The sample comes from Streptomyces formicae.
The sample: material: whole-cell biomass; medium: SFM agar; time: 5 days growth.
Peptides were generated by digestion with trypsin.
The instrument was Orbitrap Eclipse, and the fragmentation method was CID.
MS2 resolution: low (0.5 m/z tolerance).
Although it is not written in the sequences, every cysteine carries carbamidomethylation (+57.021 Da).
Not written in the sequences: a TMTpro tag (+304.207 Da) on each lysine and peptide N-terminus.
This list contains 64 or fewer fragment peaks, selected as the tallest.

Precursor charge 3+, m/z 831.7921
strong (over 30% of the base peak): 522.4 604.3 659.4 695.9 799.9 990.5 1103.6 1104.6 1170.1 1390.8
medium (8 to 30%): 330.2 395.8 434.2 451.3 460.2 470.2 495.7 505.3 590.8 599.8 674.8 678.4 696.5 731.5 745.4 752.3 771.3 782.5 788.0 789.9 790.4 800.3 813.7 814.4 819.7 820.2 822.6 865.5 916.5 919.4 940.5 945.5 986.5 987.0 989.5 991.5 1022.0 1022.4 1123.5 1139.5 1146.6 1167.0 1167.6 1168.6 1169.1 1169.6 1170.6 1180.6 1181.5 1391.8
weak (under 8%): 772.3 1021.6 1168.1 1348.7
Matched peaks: b1 at 434.2 | y1 at 451.3 | b2 at 505.3 | y2 at 522.4 | y8++ at 590.8 | b3 at 604.3 | y3 at 659.4 | y10++ at 695.9 | y11++ at 752.3 | y12++ at 788.0 | b4 at 790.4 | y4 at 822.6 | b5 at 919.4 | y14++ at 945.5 | b6 at 990.5 | b6 M+1 at 991.5 | y16-H2O++ at 1021.6 | b7 at 1103.6 | b7 M+1 at 1104.6 | y7 at 1123.5 | y8 at 1180.6 | y8 M+1 at 1181.5 | y10 at 1390.8 | y10 M+1 at 1391.8
Proposed peptides:
1. EAVWEALPLGSDVYHAK	99%
Modified residues: only the fixed ones
Elemental formula: C103[13C]14H179N23[15N]4O32
Theoretical neutral mass: 2492.3561 Da
Matched intensity: 53%
Backbone bonds with an ion: 13 of 16
Species: Streptomyces formicae
Peptide ends: one end was not made by the enzyme
Order taken from the database: P8-L9, S11-V13